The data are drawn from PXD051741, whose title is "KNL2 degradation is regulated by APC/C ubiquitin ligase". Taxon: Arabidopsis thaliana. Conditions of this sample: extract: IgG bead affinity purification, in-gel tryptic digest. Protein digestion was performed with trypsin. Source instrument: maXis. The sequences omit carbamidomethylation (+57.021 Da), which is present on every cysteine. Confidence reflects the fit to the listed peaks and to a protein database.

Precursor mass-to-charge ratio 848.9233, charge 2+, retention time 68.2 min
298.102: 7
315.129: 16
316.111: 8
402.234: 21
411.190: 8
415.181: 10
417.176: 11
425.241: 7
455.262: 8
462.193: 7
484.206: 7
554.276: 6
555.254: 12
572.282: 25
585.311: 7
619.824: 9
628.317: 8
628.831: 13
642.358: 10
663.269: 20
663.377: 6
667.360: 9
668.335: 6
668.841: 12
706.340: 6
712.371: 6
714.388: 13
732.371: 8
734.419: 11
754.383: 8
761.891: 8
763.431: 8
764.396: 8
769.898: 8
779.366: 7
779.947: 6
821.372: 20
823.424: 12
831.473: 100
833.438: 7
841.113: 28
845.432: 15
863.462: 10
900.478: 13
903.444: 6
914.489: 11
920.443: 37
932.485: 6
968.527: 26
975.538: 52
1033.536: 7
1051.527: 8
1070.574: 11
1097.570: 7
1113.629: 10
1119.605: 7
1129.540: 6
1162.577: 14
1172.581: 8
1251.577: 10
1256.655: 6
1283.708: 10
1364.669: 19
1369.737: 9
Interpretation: AEDVSVAEAIHEIVASG
Confidence: 90%
Modified residues: none
Chemical formula: C72H117N19O28
Precursor error: +0.3 ppm
Explained intensity: 9%
Bond coverage: 6 of 16
From protein: Coatomer subunit gamma (At4g34450, Q0WW26)
Protein positions: 870-886
Measured neutral mass: 1695.832 Da
Order taken from the database: A1-D3, S5-I10, H11-E12, A15-G17
Marked peaks: 712.371 -> y7, 316.111 -> b3, 415.181 -> b4, 1251.577 -> b12, 1364.669 -> b13, 732.371 -> b14++, 298.102 -> b3-H2O, 484.206 -> b5-H2O